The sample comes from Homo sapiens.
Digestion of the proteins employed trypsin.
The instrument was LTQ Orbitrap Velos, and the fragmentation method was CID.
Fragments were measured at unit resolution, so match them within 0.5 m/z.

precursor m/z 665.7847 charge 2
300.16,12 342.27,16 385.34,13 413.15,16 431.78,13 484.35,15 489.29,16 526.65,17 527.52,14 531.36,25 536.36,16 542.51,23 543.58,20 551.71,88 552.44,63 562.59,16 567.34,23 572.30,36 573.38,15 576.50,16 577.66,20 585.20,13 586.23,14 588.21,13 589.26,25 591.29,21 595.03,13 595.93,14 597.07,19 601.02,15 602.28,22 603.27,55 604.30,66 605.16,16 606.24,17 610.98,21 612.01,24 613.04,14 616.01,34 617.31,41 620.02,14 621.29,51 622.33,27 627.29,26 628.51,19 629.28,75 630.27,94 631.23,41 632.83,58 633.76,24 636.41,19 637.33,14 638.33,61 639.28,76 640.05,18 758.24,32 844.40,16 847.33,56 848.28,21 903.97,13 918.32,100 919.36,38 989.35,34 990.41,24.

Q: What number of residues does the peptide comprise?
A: Residues: 11.

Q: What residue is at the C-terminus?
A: R (arginine).

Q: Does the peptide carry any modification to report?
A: Yes, record phosphorylation on Y6.

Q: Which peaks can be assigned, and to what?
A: y7 (918.32); y9^2 (551.71); y5 (604.30); y6 (847.33); y7 M+1 (919.36); y8 (989.35); y8 M+1 (990.41); y6 M+1 (848.28); b4 (413.15); y5 M+1 (605.16); b3 (342.27); y4 (489.29); b5 (484.35); y5-H2O (586.23); a4 (385.34)

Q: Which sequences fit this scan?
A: LDLAAY(ph)DQEGR 99%

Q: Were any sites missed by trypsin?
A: Missed sites: 0.

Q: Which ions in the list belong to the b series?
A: b3, b4 and b5.